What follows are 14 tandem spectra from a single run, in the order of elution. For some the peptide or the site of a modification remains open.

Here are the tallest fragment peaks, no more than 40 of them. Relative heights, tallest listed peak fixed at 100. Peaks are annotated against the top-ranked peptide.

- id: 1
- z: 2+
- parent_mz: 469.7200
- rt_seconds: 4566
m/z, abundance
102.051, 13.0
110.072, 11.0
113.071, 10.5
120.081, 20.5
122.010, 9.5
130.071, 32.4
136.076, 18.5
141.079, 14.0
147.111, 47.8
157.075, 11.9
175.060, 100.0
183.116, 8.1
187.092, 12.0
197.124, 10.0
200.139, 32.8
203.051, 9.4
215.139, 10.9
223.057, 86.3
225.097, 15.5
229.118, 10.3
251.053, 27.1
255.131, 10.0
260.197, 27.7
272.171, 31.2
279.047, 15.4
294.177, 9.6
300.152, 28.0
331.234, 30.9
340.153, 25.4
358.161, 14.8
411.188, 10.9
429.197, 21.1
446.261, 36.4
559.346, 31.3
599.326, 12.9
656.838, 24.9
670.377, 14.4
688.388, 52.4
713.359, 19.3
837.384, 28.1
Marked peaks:
147.111	y1 +K
260.197	y2 +L
331.234	y3 +A
446.261	y4 +D
559.346	y5 +I
688.388	y6 +E
837.384	y7 +C(+45.99)
251.053	b2 +TC(+45.99)
670.377	y6-H2O
223.057	a2
340.153	internal-EID-H2O
358.161	internal-EID
429.197	internal-EIDA
Sequences that fit:
* TC(+45.99)EIDALK | near certain
Matched intensity: 46%
Backbone bonds with an ion: 7 of 7

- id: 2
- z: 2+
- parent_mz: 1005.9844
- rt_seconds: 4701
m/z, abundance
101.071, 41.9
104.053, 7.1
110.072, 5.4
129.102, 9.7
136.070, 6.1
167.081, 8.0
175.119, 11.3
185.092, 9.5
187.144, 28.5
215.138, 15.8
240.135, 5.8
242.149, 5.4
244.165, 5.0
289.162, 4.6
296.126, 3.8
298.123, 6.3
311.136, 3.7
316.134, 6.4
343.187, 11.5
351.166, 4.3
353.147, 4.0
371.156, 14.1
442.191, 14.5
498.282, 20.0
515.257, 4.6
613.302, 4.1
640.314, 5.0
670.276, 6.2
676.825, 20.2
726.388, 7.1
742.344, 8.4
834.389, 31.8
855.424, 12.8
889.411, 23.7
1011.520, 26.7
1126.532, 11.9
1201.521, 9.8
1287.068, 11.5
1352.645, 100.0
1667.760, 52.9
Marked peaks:
175.119	y1 +R
498.282	y4 +SHV
613.302	y5 +D
726.388	y6 +L
855.424	y7 +E
1011.520	y9 +GV
1126.532	y10 +D
1352.645	y12 +PE
676.825	y12++
742.344	y13++ +M
1667.760	y15 +PS
834.389	y15++
215.138	b2 +TL
889.411	y16-H2O++
640.314	b6-H2O
187.144	a2
167.081	internal-PS-H2O
185.092	internal-PS
242.149	internal-LQ
298.123	internal-PSM-H2O
316.134	internal-PSM
101.071	immonium Q
104.053	immonium M
110.072	immonium H
Sequences that fit:
* TLQPSMPEDGVELDSHVR at M+1 | near certain
Matched intensity: 80%
Backbone bonds with an ion: 11 of 17

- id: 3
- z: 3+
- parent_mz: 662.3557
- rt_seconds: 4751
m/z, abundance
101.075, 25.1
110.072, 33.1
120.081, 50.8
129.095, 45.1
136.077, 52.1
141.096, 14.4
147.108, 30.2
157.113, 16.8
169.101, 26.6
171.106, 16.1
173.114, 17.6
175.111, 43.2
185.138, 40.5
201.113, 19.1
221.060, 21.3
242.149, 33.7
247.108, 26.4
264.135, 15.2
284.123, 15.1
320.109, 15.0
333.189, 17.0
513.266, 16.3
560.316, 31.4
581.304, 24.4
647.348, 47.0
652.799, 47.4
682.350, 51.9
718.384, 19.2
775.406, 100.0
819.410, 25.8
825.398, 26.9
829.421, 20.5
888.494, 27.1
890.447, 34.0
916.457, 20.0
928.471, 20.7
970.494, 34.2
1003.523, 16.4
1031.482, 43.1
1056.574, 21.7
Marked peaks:
333.189	y3 +ASR
560.316	y6 +GAV
647.348	y7 +S
718.384	y8 +A
775.406	y9 +G
888.494	y10 +L
1056.574	y12 +PA
242.149	b2 +LQ
928.471	b9
682.350	b7-H2O
284.123	internal-DPA
Sequences that fit:
* LQATNTAIDPALGASGAVASR at M+1 | very likely
Matched intensity: 32%
Backbone bonds with an ion: 8 of 20

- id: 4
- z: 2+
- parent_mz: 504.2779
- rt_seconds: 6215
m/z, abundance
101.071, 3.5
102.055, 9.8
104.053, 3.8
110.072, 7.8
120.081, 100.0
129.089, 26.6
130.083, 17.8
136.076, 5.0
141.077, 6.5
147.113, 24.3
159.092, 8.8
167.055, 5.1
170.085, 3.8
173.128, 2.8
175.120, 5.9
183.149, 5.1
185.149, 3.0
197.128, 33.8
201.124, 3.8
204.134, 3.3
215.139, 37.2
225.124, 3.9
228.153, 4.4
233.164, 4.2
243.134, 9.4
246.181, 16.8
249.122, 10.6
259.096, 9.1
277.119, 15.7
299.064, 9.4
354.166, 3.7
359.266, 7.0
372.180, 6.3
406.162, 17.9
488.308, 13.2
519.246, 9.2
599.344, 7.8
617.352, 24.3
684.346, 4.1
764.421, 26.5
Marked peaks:
147.113	y1 +K
246.181	y2 +V
359.266	y3 +L
488.308	y4 +E
617.352	y5 +E
764.421	y6 +F
243.134	b2 +EL
519.246	b4 +FE
599.344	y5-H2O
225.124	b2-H2O
102.055	a1
215.139	a2
249.122	internal-FE-CO
277.119	internal-FE
354.166	internal-EEL-H2O
372.180	internal-EEL
406.162	internal-FEE
120.081	immonium F
Sequences that fit:
* ELFEELVK at M+1 | near certain
Matched intensity: 66%
Backbone bonds with an ion: 6 of 7

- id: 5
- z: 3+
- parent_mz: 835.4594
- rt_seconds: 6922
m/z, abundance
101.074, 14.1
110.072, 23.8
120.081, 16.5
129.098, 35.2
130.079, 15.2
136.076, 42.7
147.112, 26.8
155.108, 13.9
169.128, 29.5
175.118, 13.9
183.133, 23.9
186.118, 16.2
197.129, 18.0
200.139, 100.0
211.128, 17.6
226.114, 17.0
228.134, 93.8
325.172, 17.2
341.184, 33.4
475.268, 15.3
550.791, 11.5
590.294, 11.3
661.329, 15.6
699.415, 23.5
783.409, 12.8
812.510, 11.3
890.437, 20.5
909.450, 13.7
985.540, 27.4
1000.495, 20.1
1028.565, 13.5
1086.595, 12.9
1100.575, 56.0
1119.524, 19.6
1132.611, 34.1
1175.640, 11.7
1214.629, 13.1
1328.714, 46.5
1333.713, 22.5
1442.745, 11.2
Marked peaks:
147.112	y1 +K
909.450	b17++
1000.495	b19-H2O++
110.072	immonium H
136.076	immonium Y
Sequences that fit:
* LGYTPLHQAAQQGHTDVVTLLLK at M+1 | toss-up
* KKPAEANNEVKPVTHSRITASAR | long shot

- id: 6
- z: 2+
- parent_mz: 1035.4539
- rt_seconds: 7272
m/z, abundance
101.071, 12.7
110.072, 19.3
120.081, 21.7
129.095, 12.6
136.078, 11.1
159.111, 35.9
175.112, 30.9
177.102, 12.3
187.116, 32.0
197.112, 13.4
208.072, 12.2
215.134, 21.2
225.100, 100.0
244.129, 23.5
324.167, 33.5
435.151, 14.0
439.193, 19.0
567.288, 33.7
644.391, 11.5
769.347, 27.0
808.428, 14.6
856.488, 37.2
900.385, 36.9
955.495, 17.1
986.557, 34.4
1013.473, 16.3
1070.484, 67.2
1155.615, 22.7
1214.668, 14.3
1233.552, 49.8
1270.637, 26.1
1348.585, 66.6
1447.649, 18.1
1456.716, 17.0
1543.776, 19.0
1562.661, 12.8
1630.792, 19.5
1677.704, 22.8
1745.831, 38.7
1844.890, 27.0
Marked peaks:
567.288	y5
769.347	y7 +SD
900.385	y8 +M
1013.473	y9 +L
1070.484	y10 +G
1233.552	y11 +Y
1348.585	y12 +D
1447.649	y13 +V
1562.661	y14 +D
1677.704	y15 +D
244.129	b3 +SVG
159.111	a2
435.151	internal-GFDD
120.081	immonium F
136.078	immonium Y
Sequences that fit:
* SVGFDDVDYGLMSDYGTAR at M+2 | near certain
Matched intensity: 43%
Backbone bonds with an ion: 11 of 18

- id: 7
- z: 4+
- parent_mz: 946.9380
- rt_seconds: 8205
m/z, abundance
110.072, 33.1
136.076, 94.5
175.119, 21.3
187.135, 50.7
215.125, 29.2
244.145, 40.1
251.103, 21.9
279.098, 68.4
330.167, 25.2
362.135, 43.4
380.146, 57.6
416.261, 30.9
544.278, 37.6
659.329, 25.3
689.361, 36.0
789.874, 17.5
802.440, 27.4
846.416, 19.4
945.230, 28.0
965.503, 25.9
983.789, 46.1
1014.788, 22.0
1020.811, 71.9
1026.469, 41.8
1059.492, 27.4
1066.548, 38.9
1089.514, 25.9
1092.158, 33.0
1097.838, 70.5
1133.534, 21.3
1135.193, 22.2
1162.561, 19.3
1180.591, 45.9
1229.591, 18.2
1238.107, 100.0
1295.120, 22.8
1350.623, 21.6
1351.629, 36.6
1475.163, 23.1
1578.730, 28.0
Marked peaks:
175.119	y1 +R
416.261	y3 +QL
689.361	y6 +TGD
802.440	y7 +L
965.503	y8 +Y
1066.548	y9 +T
1180.591	y10 +N
659.329	y11++ +H
1578.730	y14 +SSS
789.874	y14++
846.416	y15++ +I
1089.514	y18++ +HYW
1238.107	y21++ +PLS
1295.120	y22++ +N
1475.163	y25++ +DMN
983.789	y25+++
1026.469	y26+++ +Q
1059.492	y27+++ +V
1097.838	y28+++ +D
279.098	b2 +YD
380.146	b3 +T
1229.591	y21-NH3++
362.135	b3-H2O
251.103	a2
330.167	internal-DTI
110.072	immonium H
136.076	immonium Y
Sequences that fit:
* YDTIDVQDMNNPLSHYWISSSHNTYLTGDQLR at M+1 | very likely
* YDTIDVQDMN(+0.98)NPLSHYWISSSHNTYLTGDQLR | long shot
Matched intensity: 71%
Backbone bonds with an ion: 19 of 31

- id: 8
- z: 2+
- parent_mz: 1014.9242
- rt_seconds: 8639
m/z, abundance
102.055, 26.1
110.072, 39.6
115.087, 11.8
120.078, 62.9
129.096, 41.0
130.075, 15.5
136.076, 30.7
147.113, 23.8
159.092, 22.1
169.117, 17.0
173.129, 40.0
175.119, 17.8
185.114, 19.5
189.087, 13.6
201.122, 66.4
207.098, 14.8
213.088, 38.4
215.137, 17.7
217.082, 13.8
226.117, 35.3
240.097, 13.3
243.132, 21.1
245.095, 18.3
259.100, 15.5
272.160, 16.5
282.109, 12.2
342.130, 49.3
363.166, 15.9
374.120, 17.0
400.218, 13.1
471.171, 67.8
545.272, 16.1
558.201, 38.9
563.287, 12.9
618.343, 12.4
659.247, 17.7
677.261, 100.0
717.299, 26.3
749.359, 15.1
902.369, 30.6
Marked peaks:
207.098	y2 +ST
677.261	y6
902.369	y8 +PQ
201.122	b2 +SI
272.160	b3 +A
400.218	b4 +Q
563.287	b5 +Y
749.359	b6 +W
102.055	y1-H2O
189.087	y2-H2O
659.247	y6-H2O
545.272	b5-H2O
173.129	a2
342.130	internal-PDE
363.166	internal-AQY
374.120	internal-DEE
471.171	internal-PDEE
558.201	internal-PDEES
136.076	immonium Y
159.092	immonium W
Sequences that fit:
* SIAQYWLDC(+45.99)PQPDEEST at M+1 | near certain
Matched intensity: 57%
Backbone bonds with an ion: 8 of 16

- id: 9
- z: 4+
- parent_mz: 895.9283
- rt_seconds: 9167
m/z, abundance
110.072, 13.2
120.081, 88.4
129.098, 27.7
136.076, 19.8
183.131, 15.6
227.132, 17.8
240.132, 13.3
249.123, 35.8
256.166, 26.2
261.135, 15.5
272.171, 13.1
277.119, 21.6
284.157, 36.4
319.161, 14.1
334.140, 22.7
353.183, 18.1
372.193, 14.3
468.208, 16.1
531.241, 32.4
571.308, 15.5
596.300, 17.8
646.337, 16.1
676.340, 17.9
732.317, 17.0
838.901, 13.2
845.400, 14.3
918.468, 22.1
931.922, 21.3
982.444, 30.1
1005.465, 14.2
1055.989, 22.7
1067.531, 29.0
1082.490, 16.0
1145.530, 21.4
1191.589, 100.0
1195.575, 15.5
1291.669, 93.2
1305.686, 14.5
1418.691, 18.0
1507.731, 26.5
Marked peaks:
319.161	y3 +GDK
531.241	y5 +PN(+0.98)
732.317	y7 +SN
845.400	y8 +I
1145.530	y10 +YH
838.901	y15++
1005.465	y18++ +FAD
1055.989	y19++ +T
277.119	b2 +FE
334.140	b3 +G
249.123	a2
110.072	immonium H
120.081	immonium F
136.076	immonium Y
Sequences that fit:
* FEGAAAGNKPEAVEVTFADFDGVLYHISNPN(+0.98)GDK | very likely
Matched intensity: 34%
Backbone bonds with an ion: 10 of 33

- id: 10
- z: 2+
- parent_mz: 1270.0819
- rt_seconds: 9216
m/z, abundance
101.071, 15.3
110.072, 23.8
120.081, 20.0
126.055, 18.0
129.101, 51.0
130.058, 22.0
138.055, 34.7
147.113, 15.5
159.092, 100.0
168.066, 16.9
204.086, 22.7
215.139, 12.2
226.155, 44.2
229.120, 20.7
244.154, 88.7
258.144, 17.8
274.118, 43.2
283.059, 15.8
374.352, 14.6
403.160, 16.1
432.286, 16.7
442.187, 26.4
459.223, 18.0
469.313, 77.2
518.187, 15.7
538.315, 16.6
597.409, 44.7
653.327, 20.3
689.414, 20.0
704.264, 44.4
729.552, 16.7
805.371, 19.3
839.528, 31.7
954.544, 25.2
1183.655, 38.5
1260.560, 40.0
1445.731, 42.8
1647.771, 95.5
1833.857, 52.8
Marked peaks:
147.113	y1 +K
469.313	y4 +PKP
597.409	y5 +K
839.528	y7 +LE
954.544	y8 +D
1183.655	y10 +TQ
1445.731	y12 +C(+45.99)L
1647.771	y14 +SD
1833.857	y15 +W
274.118	b2 +WS
704.264	b5 +WED
129.101	y1-H2O
226.155	y2-H2O
442.187	b3-H2O
1260.560	prec-NH3++
215.139	internal-LT
258.144	internal-EK
403.160	internal-SWE
518.187	internal-SWED
101.071	immonium Q
159.092	immonium W
Sequences that fit:
* WSWEDWSDC(+45.99)LTQDLEKPKPK at M+2 | very likely
Matched intensity: 67%
Backbone bonds with an ion: 10 of 19

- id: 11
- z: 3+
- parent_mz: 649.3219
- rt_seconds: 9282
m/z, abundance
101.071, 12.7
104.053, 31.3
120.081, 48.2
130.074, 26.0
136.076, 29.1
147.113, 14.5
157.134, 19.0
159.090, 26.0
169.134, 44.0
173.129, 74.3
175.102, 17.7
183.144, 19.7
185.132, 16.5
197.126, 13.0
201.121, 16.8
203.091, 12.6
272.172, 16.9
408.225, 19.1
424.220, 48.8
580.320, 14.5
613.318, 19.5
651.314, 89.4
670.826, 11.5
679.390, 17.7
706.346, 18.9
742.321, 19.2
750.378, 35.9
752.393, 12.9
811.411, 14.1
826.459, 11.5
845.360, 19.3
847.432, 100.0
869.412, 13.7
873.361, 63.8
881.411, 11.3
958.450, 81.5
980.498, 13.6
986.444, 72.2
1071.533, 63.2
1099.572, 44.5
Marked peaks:
147.113	y1 +K
408.225	y3 +NF
651.314	y6 +GAD
750.378	y7 +V
847.432	y8 +P
424.220	y8++
742.321	b6
873.361	b7 +M
986.444	b8 +I
157.134	a2
958.450	a8
101.071	immonium Q
104.053	immonium M
120.081	immonium F
Sequences that fit:
* LAMQEFMILPVGADNFK and a sodium ion in place of a proton (+21.982 Da), position not fixed by the fragments | very likely

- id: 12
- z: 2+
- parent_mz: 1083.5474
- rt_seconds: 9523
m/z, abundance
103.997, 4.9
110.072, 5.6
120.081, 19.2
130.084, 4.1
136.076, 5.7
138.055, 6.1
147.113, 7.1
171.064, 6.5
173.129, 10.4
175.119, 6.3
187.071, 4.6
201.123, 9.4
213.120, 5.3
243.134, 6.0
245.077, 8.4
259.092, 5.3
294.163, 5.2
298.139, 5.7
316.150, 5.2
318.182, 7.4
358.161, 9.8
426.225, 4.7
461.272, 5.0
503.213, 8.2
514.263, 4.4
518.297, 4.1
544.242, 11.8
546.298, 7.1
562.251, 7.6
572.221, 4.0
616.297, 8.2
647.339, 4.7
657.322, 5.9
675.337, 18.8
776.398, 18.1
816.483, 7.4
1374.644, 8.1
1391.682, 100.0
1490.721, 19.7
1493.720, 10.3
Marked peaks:
147.113	y1 +K
776.398	y7
1391.682	y12
245.077	b2 +ED
358.161	b3 +L
562.251	b5 +FG
675.337	b6 +L
130.084	y1-NH3
514.263	y4-NH3
1374.644	y12-NH3
544.242	b5-H2O
657.322	b6-H2O
647.339	a6
243.134	internal-EI
259.092	internal-EE
318.182	internal-LFG
503.213	internal-PFEE
616.297	internal-PFEEI
120.081	immonium F
Sequences that fit:
* EDLFGLVPFEEITGSQQQK at M+1 | very likely
Matched intensity: 65%
Backbone bonds with an ion: 7 of 18

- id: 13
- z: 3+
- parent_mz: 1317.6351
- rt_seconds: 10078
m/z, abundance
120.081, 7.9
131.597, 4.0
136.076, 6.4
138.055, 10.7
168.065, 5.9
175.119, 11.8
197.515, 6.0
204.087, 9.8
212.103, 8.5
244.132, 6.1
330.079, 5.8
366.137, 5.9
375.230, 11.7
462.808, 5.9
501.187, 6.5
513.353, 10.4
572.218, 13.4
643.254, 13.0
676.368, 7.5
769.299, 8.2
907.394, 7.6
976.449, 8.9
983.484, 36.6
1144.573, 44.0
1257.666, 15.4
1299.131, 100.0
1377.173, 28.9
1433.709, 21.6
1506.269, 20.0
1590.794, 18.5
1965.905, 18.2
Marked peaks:
175.119	y1 +R
375.230	y3 +SI
676.368	y6 +TAE
1144.573	y10
1257.666	y11 +L
983.484	y17++
1299.131	y23++
1377.173	y25++ +GV
1433.709	y26++ +L
1590.794	y29++ +SQV
769.299	b7
244.132	y4-NH3++
1965.905	b19-H2O
212.103	internal-PN
120.081	immonium F
136.076	immonium Y
Sequences that fit:
* SC(+45.99)GQSFISQVLGVPNYGSIPQNMTHLPELETAESIR at M+2 | very likely
Matched intensity: 72%
Backbone bonds with an ion: 10 of 35

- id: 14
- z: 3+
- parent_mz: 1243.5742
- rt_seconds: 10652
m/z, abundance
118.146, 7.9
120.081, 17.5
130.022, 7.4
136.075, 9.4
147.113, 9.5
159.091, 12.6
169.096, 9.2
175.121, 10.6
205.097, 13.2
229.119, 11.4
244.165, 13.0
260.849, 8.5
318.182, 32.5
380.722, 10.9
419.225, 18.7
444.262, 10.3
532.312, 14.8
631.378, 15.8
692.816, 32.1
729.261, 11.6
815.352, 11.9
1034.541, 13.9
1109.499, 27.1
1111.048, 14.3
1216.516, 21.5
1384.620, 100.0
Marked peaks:
147.113	y1 +K
419.225	y4 +SGQ
532.312	y5 +I
631.378	y6 +V
1384.620	y13
692.816	y13++
205.097	b2 +GF
318.182	b3 +I
169.096	internal-PA
120.081	immonium F
136.075	immonium Y
159.091	immonium W
Sequences that fit:
* GFIVFNNDDWYMNVNLQTGLPAGTYC(+45.99)DVISGQK at M+3 | toss-up
* GFIVFNNDDWYMN(+0.98)VNLQTGLPAGTYC(+45.99)DVISGQK at M+2 | long shot
* GFIVFNNDDWYMNVN(+0.98)LQTGLPAGTYC(+45.99)DVISGQK at M+2 | long shot
* GFIVFNN(+0.98)DDWYMNVNLQTGLPAGTYC(+45.99)DVISGQK at M+2 | long shot

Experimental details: Biological source: Gallus gallus. Spleen homogenized in SDS buffer, FASP digestion with trypsin/LysC after TCEP reduction and MMTS alkylation; nanoAcquity UPLC RP-18 160 min gradient, Q Exactive, data-dependent top-12 MS/MS, label-free quantification. Conditions of this sample: strain: specific-pathogen-free White Leghorn; material: spleen; time: 4 days post-infection. enzyme=trypsin. Instrument for these spectra: Q Exactive.